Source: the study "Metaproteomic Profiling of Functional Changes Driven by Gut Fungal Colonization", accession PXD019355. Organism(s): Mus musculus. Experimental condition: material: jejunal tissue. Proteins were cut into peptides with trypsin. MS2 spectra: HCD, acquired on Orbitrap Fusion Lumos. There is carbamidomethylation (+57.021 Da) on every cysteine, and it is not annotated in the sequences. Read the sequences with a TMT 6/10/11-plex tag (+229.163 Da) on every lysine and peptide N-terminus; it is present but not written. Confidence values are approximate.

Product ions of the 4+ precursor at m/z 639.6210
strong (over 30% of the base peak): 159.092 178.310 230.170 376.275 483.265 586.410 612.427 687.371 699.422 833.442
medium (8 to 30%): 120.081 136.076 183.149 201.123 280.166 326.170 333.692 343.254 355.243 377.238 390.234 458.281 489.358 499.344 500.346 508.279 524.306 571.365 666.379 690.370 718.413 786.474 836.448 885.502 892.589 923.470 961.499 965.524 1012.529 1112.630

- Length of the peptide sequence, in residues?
  Number of residues: 18.

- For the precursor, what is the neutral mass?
  Subtract 1.00728 from the m/z and multiply the result by 4: 2554.455 Da.

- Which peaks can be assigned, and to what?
  y1	376.275
y2	489.358
y3	586.410
b1	343.254
b2	458.281
b3	571.365
b4	699.422
b5	885.502
b7	1112.630
W immonium	159.092
tag ion	230.170

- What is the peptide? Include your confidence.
  LDLQWVQILSEGWATPLK
Assignment confidence: 99%

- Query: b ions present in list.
  b1, b2, b3, b4, b5 and b7.